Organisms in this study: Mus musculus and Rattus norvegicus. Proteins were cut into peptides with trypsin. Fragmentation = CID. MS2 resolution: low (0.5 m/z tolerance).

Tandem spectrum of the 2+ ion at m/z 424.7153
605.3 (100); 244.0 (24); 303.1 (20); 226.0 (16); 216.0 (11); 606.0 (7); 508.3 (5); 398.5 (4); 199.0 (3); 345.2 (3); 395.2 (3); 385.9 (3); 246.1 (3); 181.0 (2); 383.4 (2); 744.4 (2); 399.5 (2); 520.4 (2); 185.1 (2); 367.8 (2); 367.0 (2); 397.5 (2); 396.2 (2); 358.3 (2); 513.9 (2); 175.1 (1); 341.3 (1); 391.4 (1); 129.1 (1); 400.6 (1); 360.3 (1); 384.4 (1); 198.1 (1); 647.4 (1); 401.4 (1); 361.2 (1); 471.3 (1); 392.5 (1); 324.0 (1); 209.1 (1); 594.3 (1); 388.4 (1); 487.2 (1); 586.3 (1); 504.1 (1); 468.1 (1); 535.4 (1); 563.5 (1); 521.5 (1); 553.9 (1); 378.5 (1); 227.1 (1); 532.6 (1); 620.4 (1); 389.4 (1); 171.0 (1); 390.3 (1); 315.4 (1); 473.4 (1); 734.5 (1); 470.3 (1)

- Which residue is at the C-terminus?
  Arginine, i.e. R.

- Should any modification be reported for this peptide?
  None to report.

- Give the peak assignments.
  y2 (246.1) | y3 (345.2) | y4 (508.3) | y5 (605.3) | y5 2+ (303.1) | b2 (244.0) | b2-H2O (226.0) | a2 (216.0)

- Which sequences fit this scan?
  NEPYVAR
Confidence: almost certain

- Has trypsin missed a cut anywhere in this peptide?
  There are none.

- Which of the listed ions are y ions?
  y2, y3, y4 and y5.

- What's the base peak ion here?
  m/z: 605.3 | Ion: y5 | Description: the last 5 residues (PYVAR), charge 1+